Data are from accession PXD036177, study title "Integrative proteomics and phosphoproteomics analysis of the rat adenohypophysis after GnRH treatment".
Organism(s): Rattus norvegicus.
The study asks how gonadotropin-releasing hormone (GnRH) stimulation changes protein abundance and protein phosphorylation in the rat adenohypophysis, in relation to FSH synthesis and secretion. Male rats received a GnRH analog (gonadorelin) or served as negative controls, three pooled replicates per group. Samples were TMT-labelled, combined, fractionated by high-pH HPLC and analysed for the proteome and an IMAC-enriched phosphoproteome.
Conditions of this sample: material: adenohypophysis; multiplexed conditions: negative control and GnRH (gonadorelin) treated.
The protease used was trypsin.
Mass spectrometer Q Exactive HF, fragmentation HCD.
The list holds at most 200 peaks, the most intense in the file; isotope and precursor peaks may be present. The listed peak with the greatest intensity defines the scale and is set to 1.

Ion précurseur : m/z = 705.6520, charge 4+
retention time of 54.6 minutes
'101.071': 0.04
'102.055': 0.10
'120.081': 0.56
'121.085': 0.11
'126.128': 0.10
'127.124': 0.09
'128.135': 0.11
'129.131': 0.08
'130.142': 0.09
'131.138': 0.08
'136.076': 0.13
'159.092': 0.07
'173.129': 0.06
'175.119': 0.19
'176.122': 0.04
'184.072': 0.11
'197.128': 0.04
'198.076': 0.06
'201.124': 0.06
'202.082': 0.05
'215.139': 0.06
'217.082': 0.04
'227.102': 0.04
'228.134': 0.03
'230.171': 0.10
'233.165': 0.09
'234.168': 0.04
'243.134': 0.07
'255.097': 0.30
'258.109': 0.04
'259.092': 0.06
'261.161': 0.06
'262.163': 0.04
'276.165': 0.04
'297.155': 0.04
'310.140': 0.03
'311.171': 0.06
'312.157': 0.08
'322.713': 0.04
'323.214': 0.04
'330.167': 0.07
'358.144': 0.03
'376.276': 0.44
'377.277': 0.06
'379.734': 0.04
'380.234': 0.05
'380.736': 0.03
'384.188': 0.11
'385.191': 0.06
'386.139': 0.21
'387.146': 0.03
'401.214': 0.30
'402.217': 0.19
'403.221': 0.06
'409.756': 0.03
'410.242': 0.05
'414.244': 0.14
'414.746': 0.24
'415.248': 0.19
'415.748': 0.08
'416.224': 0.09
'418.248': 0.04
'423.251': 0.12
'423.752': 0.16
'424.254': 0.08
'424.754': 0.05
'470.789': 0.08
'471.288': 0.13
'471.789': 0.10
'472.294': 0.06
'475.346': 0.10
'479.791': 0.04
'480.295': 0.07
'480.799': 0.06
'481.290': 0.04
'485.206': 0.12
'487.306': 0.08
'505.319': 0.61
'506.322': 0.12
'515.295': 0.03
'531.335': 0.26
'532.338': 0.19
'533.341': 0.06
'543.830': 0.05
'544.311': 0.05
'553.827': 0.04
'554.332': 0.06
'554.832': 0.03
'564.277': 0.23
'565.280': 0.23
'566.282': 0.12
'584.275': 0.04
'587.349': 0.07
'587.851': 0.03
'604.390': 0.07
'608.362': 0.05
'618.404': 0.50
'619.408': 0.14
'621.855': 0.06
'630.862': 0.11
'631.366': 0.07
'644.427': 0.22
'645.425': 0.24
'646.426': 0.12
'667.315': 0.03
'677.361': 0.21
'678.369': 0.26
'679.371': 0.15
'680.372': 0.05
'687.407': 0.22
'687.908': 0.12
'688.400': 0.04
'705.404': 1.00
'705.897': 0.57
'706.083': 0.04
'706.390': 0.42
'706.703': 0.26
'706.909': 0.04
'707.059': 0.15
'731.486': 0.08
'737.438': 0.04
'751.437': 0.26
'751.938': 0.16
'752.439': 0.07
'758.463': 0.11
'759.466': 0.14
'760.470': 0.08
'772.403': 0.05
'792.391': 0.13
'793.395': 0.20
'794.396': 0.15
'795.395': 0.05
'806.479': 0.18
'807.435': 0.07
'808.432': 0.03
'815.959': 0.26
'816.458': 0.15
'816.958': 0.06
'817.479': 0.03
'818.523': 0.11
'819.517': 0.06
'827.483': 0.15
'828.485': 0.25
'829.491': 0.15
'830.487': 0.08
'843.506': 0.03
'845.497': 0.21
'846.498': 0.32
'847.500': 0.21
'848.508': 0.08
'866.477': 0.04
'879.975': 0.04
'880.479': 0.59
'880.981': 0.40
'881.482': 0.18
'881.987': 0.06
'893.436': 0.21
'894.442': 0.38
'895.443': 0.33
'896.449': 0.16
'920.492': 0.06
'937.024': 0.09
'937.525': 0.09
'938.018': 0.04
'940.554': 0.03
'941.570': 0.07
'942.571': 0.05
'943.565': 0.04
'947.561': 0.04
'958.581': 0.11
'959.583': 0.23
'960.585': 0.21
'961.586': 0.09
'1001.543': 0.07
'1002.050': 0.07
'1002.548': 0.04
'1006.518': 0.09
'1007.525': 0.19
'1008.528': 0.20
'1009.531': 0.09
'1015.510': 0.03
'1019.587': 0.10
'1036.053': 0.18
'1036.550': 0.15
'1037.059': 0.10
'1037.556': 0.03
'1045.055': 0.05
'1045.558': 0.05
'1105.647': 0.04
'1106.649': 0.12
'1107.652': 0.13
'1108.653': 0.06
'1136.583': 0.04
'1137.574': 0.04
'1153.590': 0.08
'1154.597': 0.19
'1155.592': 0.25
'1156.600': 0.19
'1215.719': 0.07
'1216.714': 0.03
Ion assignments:
y1 +K[TMT6plex]	376.276
y2 +E	505.319
y3 +L	618.404
y4 +L	731.486
y5 +S	818.523
y6 +E	947.561
b5^2	543.830
b6^2 +S	587.349
b7^2 +S	630.862
b8^2 +L	687.407
b9^2 +Q	751.437
b10^2 +E	815.959
b11^2 +E	880.479
b12^2 +L	937.024
b13^2 +E	1001.543
b14^2 +S	1045.055
y2-18	487.306
b3-17	828.485
b3-17^2	414.746
b7-18^2	621.855
b10-17^2	807.435
b14-18^2	1036.053
int(LES-18)	312.157
int(LES)	330.167
imm. Q	101.071
imm. E	102.055
intact tag	230.171
reporter	126.128
reporter	127.124
reporter	128.135
reporter	129.131
reporter	130.142
reporter	131.138
y1 M+1	377.277
b3-17^2 M+1	415.248
b3-17^2 M+2	415.748
y2 M+1	506.322
b6^2 M+1	587.851
y3 M+1	619.408
b7^2 M+1	631.366
b8^2 M+1	687.908
b9^2 M+1	751.938
b9^2 M+2	752.439
b10^2 M+1	816.458
b10^2 M+2	816.958
b3-17 M+1	829.491
b3-17 M+2	830.487
b11^2 M+1	880.981
b11^2 M+2	881.482
b11^2 M+3	881.987
b12^2 M+1	937.525
b13^2 M+1	1002.050
b13^2 M+2	1002.548
b14-18^2 M+1	1036.550
b14-18^2 M+2	1037.059
b14-18^2 M+3	1037.556
b14^2 M+1	1045.558
Best candidate: [TMT6plex]-EK[TMT6plex]EQLSSLQEELESLLEK[TMT6plex] 99%
Mass error: +0.2 ppm
Matched intensity: 32%
Bond coverage: 13 of 17
Taxon: Rattus norvegicus
Stretches of unproven order: E1-L5
Probable second peptide in the scan: [TMT6plex]-STLINSLFLTDLYPER [z=3] - y1 175.119, y3 401.214, b2 418.248, b3 531.335, y4 564.277, y5 677.361, b5 758.463, y6 792.391, b6 845.497, y7 893.436, b7 958.581, y8 1006.518, b8 1105.647, y9 1153.590